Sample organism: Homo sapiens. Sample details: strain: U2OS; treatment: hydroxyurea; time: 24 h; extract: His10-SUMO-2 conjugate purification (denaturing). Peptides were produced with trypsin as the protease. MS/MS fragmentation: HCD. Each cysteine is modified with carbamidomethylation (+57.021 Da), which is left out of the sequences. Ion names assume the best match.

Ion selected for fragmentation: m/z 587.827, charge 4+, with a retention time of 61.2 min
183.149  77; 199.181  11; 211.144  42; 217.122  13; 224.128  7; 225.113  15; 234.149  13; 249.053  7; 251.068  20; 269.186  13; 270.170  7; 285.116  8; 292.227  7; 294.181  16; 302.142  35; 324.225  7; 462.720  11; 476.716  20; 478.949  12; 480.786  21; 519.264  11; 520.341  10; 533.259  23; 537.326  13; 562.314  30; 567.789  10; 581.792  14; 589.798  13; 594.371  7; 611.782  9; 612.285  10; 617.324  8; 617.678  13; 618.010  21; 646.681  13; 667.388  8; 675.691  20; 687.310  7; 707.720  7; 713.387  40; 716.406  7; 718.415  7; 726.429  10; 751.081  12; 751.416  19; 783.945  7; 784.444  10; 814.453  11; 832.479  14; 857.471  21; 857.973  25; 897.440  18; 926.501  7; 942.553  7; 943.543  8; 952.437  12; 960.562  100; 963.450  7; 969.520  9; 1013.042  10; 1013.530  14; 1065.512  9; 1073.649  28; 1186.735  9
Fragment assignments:
a2: 183.149
b2: 211.144
y2: 294.181
b3: 324.225
y8++: 480.786
y9++: 537.326
y5-NH3: 562.314
b10++: 581.792
y15+++: 617.678
y15+++ iso1: 618.010
y16+++: 646.681
internal PQRVSV: 667.388
y17+++: 675.691
y18+++: 713.387
y6-NH3: 718.415
y12++: 726.429
y19+++: 751.081
y19+++ iso1: 751.416
y13++: 783.945
y13++ iso1: 784.444
y14++: 857.471
y14++ iso1: 857.973
b8: 897.440
b16-NH3++: 926.501
y8-H2O: 942.553
y8-NH3: 943.543
y8: 960.562
y16++: 969.520
y17++: 1013.042
y9: 1073.649
y10: 1186.735
Match: PLLSSHFDQHLLPQRVSVFK (99%)
Monoisotopic mass: 2347.2801 Da | Cleavages seen: 12 of 19